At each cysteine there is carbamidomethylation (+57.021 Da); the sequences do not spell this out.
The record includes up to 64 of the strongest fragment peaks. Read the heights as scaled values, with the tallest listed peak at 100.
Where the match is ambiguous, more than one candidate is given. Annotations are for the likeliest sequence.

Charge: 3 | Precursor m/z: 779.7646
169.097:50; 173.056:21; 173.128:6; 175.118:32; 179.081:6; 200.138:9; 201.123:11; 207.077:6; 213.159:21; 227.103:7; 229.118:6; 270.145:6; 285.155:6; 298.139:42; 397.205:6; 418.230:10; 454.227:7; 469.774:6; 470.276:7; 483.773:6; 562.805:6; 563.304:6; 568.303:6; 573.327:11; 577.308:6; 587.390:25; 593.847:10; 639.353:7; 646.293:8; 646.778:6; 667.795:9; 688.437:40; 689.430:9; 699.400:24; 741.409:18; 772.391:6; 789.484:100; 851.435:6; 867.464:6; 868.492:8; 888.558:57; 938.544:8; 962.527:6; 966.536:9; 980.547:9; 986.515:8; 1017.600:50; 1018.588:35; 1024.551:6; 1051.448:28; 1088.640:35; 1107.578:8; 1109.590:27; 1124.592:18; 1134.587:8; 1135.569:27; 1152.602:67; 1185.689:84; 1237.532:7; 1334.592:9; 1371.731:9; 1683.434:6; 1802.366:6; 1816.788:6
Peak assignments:
m/z 175.118: y1 +R
m/z 587.390: y5
m/z 688.437: y6 +T
m/z 789.484: y7 +T
m/z 888.558: y8 +V
m/z 1017.600: y9 +E
m/z 1088.640: y10 +A
m/z 1185.689: y11 +P
m/z 1371.731: y13 +GE
m/z 962.527: y18^2+
m/z 173.056: b1 +[Carbamyl]-E
m/z 867.464: b7
m/z 966.536: b8 +V
m/z 483.773: b8^2+
m/z 1152.602: b10 +GE
m/z 397.205: b3-NH3
m/z 1134.587: b10-H2O
m/z 1135.569: b10-NH3
m/z 938.544: a8
m/z 169.097: internal PA
m/z 173.128: internal VT-CO
m/z 201.123: internal VT
m/z 213.159: internal VL
m/z 227.103: internal EP
m/z 229.118: internal EV
m/z 298.139: internal EPA
m/z 454.227: internal PAVGE
Candidates:
- [Carbamyl]-ELKREPAVGEPAEVTTTVLVR	high, 99%
Mods: carbamylation on the N-terminus; Theoretical neutral mass: 2336.2700 Da; Intensity explained: 67%; Protein match: Intercellular adhesion molecule 1 (ICAM1, P05362); Position in protein: 156-176; Organism: Homo sapiens

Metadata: Taxonomy: Homo sapiens. Sample details: material: lung tissue; clinical group: adjacent non-tumor lung; method: label-free LC-MS/MS, Q Exactive, basic reversed-phase fractionation; fraction: bRPLC fraction 12. enzyme=trypsin. Fragmentation technique: HCD.